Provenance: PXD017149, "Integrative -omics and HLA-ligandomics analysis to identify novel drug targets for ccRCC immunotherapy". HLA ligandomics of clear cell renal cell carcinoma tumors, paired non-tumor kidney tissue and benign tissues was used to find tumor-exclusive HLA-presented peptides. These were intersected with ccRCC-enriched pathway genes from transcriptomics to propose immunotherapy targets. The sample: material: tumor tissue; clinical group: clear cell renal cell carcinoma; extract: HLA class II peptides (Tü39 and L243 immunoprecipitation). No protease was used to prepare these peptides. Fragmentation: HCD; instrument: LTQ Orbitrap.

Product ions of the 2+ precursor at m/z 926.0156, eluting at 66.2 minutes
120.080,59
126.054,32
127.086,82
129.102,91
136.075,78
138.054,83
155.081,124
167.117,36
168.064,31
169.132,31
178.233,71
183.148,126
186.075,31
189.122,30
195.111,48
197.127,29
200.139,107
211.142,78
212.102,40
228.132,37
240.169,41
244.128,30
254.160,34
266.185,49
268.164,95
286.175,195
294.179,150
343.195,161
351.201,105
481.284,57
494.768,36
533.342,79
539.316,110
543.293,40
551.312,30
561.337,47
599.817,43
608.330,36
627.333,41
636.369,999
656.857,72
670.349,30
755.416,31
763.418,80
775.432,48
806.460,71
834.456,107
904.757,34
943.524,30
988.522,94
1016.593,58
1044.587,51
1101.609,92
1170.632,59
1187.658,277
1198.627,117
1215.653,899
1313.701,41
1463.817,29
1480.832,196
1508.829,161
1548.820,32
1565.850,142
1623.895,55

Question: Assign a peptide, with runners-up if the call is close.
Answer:
  NLPRPGQAPIGNPPVGPIG, probability 99%

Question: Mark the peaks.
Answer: 127.086 int PG-CO, 155.081 int PG, 167.117 int PP-CO, 169.132 int PV-CO, 183.148 int LP-CO, 189.122 y2, 195.111 int PP, 197.127 int PV, 200.139 a2, 211.142 int LP, 212.102 int NP, 228.132 b2, 254.160 int PR, 268.164 y3-H2O, 286.175 y3, 294.179 int PPV, 343.195 y4, 351.201 int PPVG, 481.284 b4, 539.316 y6, 551.312 b11 2+, 561.337 int PPVGPI, 599.817 b12-NH3 2+, 608.330 b12 2+, 636.369 y7, 656.857 b13 2+, 755.416 y16-NH3 2+, 763.418 b7, 806.460 a8, 834.456 b8, 1016.593 a10, 1044.587 b10, 1101.609 b11, 1187.658 a12, 1198.627 b12-NH3, 1215.653 b12, 1480.832 a15, 1508.829 b15, 1548.820 b16-NH3, 1565.850 b16, 1623.895 y17

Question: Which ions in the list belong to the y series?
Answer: y2, y3, y4, y6, y7 and y17.